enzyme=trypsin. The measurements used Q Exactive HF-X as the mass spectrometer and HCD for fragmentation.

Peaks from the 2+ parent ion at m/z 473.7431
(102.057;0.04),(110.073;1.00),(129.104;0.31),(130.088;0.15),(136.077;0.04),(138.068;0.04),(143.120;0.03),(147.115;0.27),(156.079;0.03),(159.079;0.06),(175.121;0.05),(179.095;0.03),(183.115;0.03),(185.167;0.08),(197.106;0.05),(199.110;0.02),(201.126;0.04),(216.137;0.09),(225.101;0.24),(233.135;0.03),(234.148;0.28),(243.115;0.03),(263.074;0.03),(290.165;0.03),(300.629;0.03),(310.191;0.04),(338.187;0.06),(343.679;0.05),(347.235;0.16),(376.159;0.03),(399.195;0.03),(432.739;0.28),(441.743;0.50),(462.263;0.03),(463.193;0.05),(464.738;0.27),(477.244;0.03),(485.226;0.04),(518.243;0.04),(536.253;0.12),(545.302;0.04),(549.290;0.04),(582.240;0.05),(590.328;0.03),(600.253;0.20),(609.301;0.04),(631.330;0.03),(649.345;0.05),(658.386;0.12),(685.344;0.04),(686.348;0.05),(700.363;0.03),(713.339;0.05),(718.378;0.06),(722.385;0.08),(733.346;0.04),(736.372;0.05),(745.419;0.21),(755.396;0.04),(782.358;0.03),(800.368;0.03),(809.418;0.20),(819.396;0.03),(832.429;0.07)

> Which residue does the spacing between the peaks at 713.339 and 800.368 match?
The spacing of 87.029 matches serine (S), whose residue mass is 87.032.

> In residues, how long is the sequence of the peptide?
A total of 8 residues.

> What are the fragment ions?
- 147.115: y1
- 234.148: y2
- 347.235: y3
- 462.263: y4
- 609.301: y5
- 722.385: y6
- 809.418: y7
- 225.101: b2
- 338.187: b3
- 485.226: b4
- 243.115: b4²⁺
- 600.253: b5
- 300.629: b5²⁺
- 713.339: b6
- 800.368: b7
- 129.104: y1-H2O
- 130.088: y1-NH3
- 216.137: y2-H2O
- 545.302: y5-CH4SO
- 658.386: y6-CH4SO
- 745.419: y7-CH4SO
- 536.253: b5-CH4SO
- 582.240: b5-H2O
- 736.372: b7-CH4SO
- 782.358: b7-H2O
- 197.106: a2
- 310.191: a3
- 685.344: a6
- 441.743: prec-CH4SO²⁺
- 464.738: prec-H2O²⁺
- 183.115: internal SI-H2O
- 201.126: internal SI
- 263.074: internal M[+15.9949]D
- 376.159: internal IM[+15.9949]D
- 463.193: internal SIM[+15.9949]D
- 110.073: immonium H

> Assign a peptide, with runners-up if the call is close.
HSIM[+15.9949]DLSK
Match confidence: high, 99%
Other candidates: none

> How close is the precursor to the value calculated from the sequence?
The m/z should be 473.7368 in theory, so the error is +13.4 ppm.

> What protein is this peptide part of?
dTDP-4-dehydrorhamnose reductase (rfbD, A0A2R7ZYF1, Carnobacterium divergens), residues 249 to 256; number of other genes with the same peptide: 1.

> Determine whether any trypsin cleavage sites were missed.
The peptide contains none.

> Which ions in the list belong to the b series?
b2, b3, b4, b5, b6 and b7.